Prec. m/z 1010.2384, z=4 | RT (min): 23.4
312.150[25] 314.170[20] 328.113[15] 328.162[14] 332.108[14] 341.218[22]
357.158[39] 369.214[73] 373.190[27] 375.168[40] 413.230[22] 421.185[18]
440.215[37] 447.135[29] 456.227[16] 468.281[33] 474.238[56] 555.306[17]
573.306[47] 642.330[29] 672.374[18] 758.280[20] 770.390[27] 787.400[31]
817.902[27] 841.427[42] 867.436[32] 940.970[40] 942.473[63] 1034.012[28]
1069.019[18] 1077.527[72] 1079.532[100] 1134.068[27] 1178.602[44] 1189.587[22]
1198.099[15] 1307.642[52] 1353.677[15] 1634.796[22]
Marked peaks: 1079.53 [y9]; 1077.53 [y18++]; 942.47 [y8]; 474.24 [b4]; 1307.64 [y11]; 573.31 [b5]; 1178.60 [y10]; 841.43 [y7]; 940.97 [y16++]; 375.17 [b3]; 357.16 [b3-H2O]; 440.22 [PDVQ internal]; 867.44 [y15++]; 787.40 [b7]; 447.14 [SEDD internal]; 642.33 [y5]; 1034.01 [y17++]; 373.19 [C(pam)VV internal]; 770.39 [y6]; 1134.07 [y19++]; 817.90 [y14++]; 413.23 [y3]; 1189.59 [y20-NH3++]; 341.22 [VQI internal]; 1634.80 [y14]; 314.17 [VVD internal]; 1069.02 [y18-NH3++]; 672.37 [b6]; 421.19 [SWF internal]; 456.23 [b4-H2O]; 328.11 [DDP internal]; 1198.10 [y20++]; 1353.68 [y23++]; 332.11 [SED internal]; 328.16 [VNN internal]
Best hit: VTC(pam)VVVDVSEDDPDVQISWFVNNVEVHTAQTQTHR
Confidence: fair, 70%
Neutral mass: 4036.924 Da

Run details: The protease here was trypsin. Spectra were acquired by HCD fragmentation; the instrument was Q Exactive.